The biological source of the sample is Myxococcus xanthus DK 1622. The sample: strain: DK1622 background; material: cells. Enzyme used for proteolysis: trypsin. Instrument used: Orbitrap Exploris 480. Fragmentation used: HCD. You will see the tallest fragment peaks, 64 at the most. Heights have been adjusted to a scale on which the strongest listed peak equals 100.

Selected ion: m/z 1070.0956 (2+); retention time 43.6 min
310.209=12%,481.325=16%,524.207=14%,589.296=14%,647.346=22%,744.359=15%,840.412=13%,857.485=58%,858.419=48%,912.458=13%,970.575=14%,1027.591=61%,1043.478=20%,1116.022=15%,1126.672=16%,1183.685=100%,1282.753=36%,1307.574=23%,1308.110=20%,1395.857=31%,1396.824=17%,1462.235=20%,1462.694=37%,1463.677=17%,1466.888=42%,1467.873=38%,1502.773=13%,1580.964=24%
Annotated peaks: 647.35 is y5+, 857.49 is y7+, 970.58 is y8+, 1027.59 is y9+, 1126.67 is y10+, 1183.69 is y11+, 1282.75 is y12+, 1395.86 is y13+, 1466.89 is y14+, 744.36 is b7+, 840.41 is b8-NH3+
Peptide matches:
- NEQSTIALVGVGLPLPLFDR (90%)
Mods: none | Mass error: +1.4 ppm | Explained intensity: 53% | Bond coverage: 9 of 19 | From protein: Outer membrane efflux protein (MXAN_7436, Q1CVN2) | Organism: Myxococcus xanthus | Measured neutral mass: 2138.177 Da